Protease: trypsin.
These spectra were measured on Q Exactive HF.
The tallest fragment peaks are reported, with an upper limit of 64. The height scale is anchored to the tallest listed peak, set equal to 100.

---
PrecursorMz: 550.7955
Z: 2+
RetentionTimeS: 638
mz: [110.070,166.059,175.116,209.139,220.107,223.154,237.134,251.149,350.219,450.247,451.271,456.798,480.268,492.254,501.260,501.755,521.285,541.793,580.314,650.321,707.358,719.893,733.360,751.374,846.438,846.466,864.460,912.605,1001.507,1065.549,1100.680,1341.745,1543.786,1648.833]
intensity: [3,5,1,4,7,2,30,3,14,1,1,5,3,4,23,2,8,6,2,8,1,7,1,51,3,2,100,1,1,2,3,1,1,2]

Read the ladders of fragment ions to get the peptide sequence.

Precursor record: m/z 550.7955 | charge 2+ | neutral mass 1099.576 Da.

y ladder, starting at 19.018 for water plus a proton, read from the C-terminus:
y1 175.116: +156.098 = R
y3 450.247: +275.131 = a gap that could be F + Q, or K + M(+15.99)
y4 521.285: +71.038 = A
y5 650.321: +129.036 = E
y6 751.374: +101.053 = T
y7 864.460: +113.086 = L/I
y8 1001.507: +137.047 = H
Beyond the last y ion, up to the whole peptide (MH+): 99.08 = V

The b-ion series, read from the N-terminus, with a start of 1.007 (one proton):
b2 237.134: +236.127 = a gap that could be H + V
b3 350.219: +113.085 = L/I
b4 451.271: +101.052 = T
b5 580.314: +129.043 = E

So far the sequence reads VHLTEA[275.131]R, with masses in place of the unread parts. Mass does not tell L from I, so L stands for either.

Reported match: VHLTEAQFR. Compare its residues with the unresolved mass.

275.131 = QF (calculated 275.127)
Its calculated mass is 1099.577 Da, and the precursor gives 1099.576.

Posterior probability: 0.99
Peaks accounted for: 110.070 is imm H; 175.116 is y1; 209.139 is a2; 223.154 is internal HL-28; 237.134 is b2; 251.149 is internal HL; 350.219 is b3; 450.247 is y3; 451.271 is b4; 492.254 is y8-18(2+); 501.260 is y8(2+); 521.285 is y4; 541.793 is prec-18(2+); 580.314 is b5; 650.321 is y5; 733.360 is y6-18; 751.374 is y6; 846.438 is y7-18; 864.460 is y7; 1001.507 is y8